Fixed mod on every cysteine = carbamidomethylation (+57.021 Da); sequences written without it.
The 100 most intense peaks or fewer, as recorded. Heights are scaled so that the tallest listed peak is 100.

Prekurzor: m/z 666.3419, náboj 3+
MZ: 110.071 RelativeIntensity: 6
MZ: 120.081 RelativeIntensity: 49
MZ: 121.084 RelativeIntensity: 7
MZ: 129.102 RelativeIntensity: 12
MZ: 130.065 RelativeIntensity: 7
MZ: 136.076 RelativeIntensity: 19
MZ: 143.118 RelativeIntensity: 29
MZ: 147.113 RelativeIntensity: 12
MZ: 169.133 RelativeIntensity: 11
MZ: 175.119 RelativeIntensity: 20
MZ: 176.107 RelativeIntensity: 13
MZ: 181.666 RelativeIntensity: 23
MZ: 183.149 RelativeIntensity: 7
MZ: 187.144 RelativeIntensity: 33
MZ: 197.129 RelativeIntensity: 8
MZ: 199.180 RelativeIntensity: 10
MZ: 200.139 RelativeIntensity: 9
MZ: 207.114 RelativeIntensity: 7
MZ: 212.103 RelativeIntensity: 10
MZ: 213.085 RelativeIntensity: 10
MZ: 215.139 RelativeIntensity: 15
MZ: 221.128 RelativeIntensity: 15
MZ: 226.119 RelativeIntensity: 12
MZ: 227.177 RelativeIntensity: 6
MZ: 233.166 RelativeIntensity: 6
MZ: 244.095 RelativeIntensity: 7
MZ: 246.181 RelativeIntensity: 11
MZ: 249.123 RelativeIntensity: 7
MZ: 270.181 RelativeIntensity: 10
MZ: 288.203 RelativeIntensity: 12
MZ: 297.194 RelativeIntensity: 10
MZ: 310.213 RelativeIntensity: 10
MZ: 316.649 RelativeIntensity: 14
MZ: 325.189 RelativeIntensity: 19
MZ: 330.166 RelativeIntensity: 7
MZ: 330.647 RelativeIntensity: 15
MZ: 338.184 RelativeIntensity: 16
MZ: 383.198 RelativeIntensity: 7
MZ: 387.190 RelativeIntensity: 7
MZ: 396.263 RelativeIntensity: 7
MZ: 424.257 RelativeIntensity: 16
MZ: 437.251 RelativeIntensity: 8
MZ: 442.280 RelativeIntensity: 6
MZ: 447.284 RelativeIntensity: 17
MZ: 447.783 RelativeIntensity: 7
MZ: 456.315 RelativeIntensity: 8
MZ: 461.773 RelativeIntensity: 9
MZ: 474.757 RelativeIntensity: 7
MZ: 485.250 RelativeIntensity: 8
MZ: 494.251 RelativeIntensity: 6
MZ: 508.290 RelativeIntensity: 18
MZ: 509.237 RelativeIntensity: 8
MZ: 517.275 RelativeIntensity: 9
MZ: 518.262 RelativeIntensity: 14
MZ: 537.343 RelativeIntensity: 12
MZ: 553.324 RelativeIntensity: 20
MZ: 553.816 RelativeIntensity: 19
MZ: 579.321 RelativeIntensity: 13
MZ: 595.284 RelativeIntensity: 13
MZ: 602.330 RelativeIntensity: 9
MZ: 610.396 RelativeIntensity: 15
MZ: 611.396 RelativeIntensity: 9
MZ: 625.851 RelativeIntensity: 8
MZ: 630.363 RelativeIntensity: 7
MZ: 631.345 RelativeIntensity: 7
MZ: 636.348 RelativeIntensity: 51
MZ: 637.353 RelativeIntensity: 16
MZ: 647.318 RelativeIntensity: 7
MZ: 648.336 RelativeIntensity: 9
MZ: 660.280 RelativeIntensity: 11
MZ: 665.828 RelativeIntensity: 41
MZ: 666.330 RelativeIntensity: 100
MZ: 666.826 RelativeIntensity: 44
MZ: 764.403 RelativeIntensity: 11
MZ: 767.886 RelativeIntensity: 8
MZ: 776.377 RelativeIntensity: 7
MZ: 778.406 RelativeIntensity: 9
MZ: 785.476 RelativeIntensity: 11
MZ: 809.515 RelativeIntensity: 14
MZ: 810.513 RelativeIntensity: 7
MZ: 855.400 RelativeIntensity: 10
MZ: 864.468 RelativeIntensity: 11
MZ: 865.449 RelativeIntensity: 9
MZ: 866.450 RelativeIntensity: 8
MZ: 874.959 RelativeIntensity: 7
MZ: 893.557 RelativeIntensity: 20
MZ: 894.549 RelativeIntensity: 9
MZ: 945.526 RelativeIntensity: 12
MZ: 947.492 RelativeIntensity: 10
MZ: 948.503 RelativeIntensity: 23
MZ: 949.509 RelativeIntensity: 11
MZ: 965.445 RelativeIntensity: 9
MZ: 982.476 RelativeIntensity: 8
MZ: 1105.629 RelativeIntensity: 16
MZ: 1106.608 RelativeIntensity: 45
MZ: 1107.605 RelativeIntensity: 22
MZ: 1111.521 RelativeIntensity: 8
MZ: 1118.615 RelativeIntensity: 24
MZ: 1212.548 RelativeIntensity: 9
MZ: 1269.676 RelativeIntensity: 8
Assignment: FTPGGLVLTEW(diox)QGAAVYR (0.90)
Molecular formula: C92H137N23O27 | Precursor error: -0.8 ppm | Explained intensity: 25% | Protein's organism: Mycobacterium tuberculosis | Observed mass: 1996.004 Da | Residues the ladder does not order: F1-T2, P3-L8
Labelled peaks: 120.081 [Imm-F], 121.084 [Imm-F iso1], 136.076 [Imm-Y], 175.119 [y1], 212.103 [internal PGG], 221.128 [a2], 249.123 [b2], 270.181 [internal GLV], 325.189 [internal PGGL], 338.184 [y2], 424.257 [internal PGGLV], 437.251 [y3], 508.290 [y4], 537.343 [internal PGGLVL], 579.321 [y5], 636.348 [y6], 637.353 [y6 iso1], 764.403 [y7], 874.959 [y16 2+], 965.445 [y8-NH3], 982.476 [y8], 1111.521 [y9], 1212.548 [y10]

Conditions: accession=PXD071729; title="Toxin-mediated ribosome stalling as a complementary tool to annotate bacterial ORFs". Taxon: Mycobacterium tuberculosis H37Rv. Protease for the digest: trypsin. Mass spectrometer: Orbitrap Eclipse.